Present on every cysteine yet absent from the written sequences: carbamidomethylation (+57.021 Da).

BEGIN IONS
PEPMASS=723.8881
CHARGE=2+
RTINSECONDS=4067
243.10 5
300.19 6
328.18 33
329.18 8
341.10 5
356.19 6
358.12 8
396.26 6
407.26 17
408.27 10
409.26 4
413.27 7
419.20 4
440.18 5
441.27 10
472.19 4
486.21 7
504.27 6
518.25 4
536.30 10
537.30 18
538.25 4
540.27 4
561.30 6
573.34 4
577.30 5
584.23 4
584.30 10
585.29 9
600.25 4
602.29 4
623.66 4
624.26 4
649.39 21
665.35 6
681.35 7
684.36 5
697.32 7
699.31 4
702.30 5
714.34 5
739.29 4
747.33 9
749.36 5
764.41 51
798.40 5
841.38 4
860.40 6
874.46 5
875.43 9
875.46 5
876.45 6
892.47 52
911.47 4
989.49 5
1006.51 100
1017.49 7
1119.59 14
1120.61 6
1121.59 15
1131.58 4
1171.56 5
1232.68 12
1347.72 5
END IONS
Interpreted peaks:
407.26  y3
536.30  y4
649.39  y5
764.41  y6
892.47  y7
1006.51  y8
1119.59  y9
1232.68  y10
1347.72  y11
328.18  b3
441.27  b4
798.40  b7
911.47  b8
874.46  y7-H2O
875.46  y7-NH3
989.49  y8-NH3
537.30  b5-H2O
665.35  b6-H2O
300.19  a3
413.27  a4
356.19  int LNQ
486.21  int QDLE
Ranking: {"VDLLNQDLEFLK": "99%"}
Mods: none; Theoretical neutral mass: 1445.7766 Da; Precursor error: -10.3 ppm; Intensity explained: 62%; Cleavages seen: 9 of 11; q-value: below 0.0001; Measured neutral mass: 1445.762 Da

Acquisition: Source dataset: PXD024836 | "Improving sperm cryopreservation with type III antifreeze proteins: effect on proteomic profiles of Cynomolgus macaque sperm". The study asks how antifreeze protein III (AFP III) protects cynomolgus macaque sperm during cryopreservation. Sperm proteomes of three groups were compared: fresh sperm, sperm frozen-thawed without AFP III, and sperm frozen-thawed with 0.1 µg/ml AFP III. Proteolysis: trypsin. Mass spectrometer used: timsTOF Pro.